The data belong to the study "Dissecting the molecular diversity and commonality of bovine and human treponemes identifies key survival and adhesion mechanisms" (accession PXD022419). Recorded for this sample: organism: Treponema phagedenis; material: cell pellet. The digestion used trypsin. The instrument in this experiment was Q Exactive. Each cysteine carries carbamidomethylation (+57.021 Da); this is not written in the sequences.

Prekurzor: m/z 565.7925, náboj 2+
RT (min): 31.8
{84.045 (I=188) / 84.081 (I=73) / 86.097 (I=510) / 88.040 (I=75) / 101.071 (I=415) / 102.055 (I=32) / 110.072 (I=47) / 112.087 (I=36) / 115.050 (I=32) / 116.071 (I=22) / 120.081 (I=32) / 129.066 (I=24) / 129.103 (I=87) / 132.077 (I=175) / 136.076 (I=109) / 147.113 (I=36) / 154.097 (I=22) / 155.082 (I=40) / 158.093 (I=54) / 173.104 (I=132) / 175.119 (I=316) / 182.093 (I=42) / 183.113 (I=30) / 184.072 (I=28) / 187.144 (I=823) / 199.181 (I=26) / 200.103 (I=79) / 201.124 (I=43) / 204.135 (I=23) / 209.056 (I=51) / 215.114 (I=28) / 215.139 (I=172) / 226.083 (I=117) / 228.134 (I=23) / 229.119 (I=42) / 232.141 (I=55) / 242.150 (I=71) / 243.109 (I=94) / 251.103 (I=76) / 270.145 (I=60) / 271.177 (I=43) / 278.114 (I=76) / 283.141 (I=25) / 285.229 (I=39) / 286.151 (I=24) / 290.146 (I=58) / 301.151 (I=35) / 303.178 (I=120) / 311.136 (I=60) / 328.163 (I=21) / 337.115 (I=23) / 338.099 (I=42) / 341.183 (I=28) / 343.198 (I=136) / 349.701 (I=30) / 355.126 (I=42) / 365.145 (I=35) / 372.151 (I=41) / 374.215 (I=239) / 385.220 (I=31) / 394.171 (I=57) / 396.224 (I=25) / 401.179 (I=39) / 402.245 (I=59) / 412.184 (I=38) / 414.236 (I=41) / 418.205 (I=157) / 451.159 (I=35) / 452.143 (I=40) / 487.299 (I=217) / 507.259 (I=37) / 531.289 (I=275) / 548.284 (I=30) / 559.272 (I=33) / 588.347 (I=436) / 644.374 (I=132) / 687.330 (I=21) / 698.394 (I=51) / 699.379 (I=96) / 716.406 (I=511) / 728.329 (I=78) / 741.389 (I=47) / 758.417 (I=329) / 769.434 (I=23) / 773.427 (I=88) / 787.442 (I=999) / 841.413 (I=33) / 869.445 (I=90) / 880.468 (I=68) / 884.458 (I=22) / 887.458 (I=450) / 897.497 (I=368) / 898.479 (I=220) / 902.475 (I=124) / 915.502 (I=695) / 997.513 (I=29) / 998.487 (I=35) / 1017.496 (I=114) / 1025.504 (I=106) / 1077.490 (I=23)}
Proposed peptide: IDEGSNLGAVR
Reliability: high
Monoisotopic mass: 1129.5728 Da
Precursor mass error: -2.0 ppm
Matched intensity: 21%
Bond coverage: 6 of 10
Neutral mass: 1129.570 Da
Peak labels:
m/z 84.045: Imm-E-H2O
m/z 86.097: Imm-L/I
m/z 88.040: Imm-D
m/z 102.055: Imm-E
m/z 112.087: Imm-R-NH3
m/z 158.093: y1-NH3
m/z 175.119: y1
m/z 201.124: a2
m/z 229.119: b2
m/z 349.701: y7-H2O^2
m/z 385.220: y4-NH3
m/z 402.245: y4
m/z 698.394: y7-H2O
m/z 699.379: y7-NH3
m/z 716.406: y7
m/z 773.427: y8
m/z 884.458: y9-H2O
m/z 902.475: y9
m/z 1017.496: y10
Another precursor seems to contribute: TLQAQTLAAGR/2 at m/z 565.32, with b2 215.139, y2 232.141, y3 303.178, b3 343.198, y4 374.215, b4 414.236, y5 487.299, y6 588.347, y8 787.442, y9 915.502